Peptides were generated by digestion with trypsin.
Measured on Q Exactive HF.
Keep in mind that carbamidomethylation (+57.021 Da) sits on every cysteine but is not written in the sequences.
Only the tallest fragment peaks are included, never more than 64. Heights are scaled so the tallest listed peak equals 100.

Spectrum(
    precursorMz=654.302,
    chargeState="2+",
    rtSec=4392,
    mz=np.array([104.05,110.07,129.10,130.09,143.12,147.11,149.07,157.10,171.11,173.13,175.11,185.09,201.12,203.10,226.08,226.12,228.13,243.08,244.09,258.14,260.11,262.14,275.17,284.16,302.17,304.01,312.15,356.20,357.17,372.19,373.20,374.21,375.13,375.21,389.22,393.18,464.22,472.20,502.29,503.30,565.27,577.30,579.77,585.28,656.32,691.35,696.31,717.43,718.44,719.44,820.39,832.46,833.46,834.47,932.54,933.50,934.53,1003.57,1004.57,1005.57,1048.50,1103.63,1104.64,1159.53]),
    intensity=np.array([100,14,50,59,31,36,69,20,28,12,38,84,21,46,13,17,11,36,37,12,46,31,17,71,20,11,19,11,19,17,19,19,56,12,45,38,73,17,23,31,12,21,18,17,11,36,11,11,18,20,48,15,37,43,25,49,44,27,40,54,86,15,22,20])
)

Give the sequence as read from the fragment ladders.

The precursor at m/z 654.302, charge 2+, has a neutral mass of 1306.589 Da.

y fragments, read from the C-terminus, starting with one water and one proton (19.018):
y1 147.11: +128.09 = K
y2 262.14: +115.03 = D
y3 393.18: +131.04 = M
y4 464.22: +71.04 = A
y5 577.30: +113.08 = L/I
y6 691.35: +114.05 = N
y7 820.39: +129.04 = E
y9 1048.50: +228.11 = a mass that would fit D + L/I, or E + V, or M + P
End of the y ladder to MH+: 259.10 = a mass that would fit C(+57.02) + V, or M + Q

We read the b series from the N-terminus, starting from a proton (1.007):
b2 260.11: +259.10 = a mass that would fit C(+57.02) + V, or M + Q
b3 375.13: +115.02 = D

Given the precursor mass, the b ion at 375.13 and the y ion at 820.39 break bonds that are 113.08 apart: L/I

Reading, N- to C-terminus: {259.10}DLENLAMDK (unresolved stretches are given as masses). Each L may be isoleucine.

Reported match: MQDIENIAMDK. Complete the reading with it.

Gap 259.10 -> MQ (259.099)
Whole peptide: calculated 1306.590 Da, measured 1306.589.

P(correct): 0.99
Marked peaks: immonium M = 104.05, y1-H2O = 129.10, y1-NH3 = 130.09, y1 = 147.11, b2-NH3 = 243.08, b2 = 260.11, y2 = 262.14, b3 = 375.13, y3 = 393.18, y4 = 464.22, int. DIEN = 472.20, y5 = 577.30, y10-H2O^2 = 579.77, y6 = 691.35, y7 = 820.39, y9 = 1048.50, y10-NH3 = 1159.53